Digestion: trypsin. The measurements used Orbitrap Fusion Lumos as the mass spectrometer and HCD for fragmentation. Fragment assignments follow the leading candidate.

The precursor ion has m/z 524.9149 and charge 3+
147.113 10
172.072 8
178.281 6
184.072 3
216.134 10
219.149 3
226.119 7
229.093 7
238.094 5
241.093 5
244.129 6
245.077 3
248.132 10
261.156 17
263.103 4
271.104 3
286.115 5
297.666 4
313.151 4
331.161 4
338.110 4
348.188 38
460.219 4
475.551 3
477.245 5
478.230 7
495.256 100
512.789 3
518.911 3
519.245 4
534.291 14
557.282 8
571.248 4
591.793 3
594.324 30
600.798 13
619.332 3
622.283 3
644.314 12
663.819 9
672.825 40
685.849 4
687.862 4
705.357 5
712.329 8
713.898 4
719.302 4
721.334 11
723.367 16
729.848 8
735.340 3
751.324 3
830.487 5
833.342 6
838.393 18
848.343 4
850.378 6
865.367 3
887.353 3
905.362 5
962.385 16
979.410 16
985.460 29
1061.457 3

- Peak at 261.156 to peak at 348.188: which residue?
  For a gap of 87.032, the match is serine (S), with residue mass 87.032.

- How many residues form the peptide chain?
  Peptide length = 15 residues.

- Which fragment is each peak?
  495.256,y4
672.825,y12++
348.188,y3
594.324,y5
985.460,y8
838.393,y7
261.156,y2
979.410,b10
723.367,y6
962.385,b10-NH3
600.798,y10++
644.314,y11++
721.334,y13-NH3++
147.113,y1
216.134,internal SK
248.132,y4++
663.819,y12-H2O++
172.072,internal GN
729.848,y13++
557.282,y9++
229.093,b3
478.230,y4-NH3
833.342,b9-NH3
244.129,y2-NH3
477.245,y4-H2O
286.115,b4
705.357,y6-H2O
331.161,y3-NH3
263.103,internal FD
571.248,b7-NH3
297.666,y5++
519.245,parent-H2O+++ 13C
518.911,parent-H2O+++
245.077,internal DE
591.793,y10-H2O++
735.340,b8
1061.457,b11-NH3

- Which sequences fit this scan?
  GGNGSSKFDEVFSNK
Probability: 99%